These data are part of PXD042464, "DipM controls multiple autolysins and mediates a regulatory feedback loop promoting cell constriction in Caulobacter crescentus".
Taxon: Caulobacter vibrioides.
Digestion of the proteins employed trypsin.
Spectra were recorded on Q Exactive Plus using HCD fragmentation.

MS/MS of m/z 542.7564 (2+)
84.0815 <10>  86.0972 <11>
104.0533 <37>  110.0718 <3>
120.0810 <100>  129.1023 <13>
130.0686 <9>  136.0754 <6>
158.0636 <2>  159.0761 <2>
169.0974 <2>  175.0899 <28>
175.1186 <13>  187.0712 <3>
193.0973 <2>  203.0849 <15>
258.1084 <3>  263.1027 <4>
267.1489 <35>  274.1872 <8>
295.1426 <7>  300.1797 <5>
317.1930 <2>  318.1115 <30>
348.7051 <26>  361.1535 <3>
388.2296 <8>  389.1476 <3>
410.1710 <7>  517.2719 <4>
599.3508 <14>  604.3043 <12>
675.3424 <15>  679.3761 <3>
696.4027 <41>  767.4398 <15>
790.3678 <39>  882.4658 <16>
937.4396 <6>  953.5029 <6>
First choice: FFDASEAAAR, probability 0.99
Elemental formula: C48H69N13O16 | Precursor error: -0.3 ppm | Organism: Caulobacter vibrioides | Peptide ends: one end was not made by the enzyme | Order taken from the database: none
Matched peaks:
84.0815 <10>(?)  86.0972 <11>(?)
104.0533 <37>(?)  110.0718 <3>(?)
120.0810 <100>(immonium F)  129.1023 <13>(?)
130.0686 <9>(?)  136.0754 <6>(?)
158.0636 <2>(?)  159.0761 <2>(int. AS)
169.0974 <2>(?)  175.0899 <28>(?)
175.1186 <13>(y1)  187.0712 <3>(int. DA)
193.0973 <2>(?)  203.0849 <15>(?)
258.1084 <3>(?)  263.1027 <4>(int. FD)
267.1489 <35>(a2)  274.1872 <8>(?)
295.1426 <7>(b2)  300.1797 <5>(?)
317.1930 <2>(y3)  318.1115 <30>(?)
348.7051 <26>(?)  361.1535 <3>(?)
388.2296 <8>(y4)  389.1476 <3>(?)
410.1710 <7>(b3)  517.2719 <4>(y5)
599.3508 <14>(?)  604.3043 <12>(y6)
675.3424 <15>(y7)  679.3761 <3>(?)
696.4027 <41>(?)  767.4398 <15>(?)
790.3678 <39>(y8)  882.4658 <16>(?)
937.4396 <6>(y9)  953.5029 <6>(?)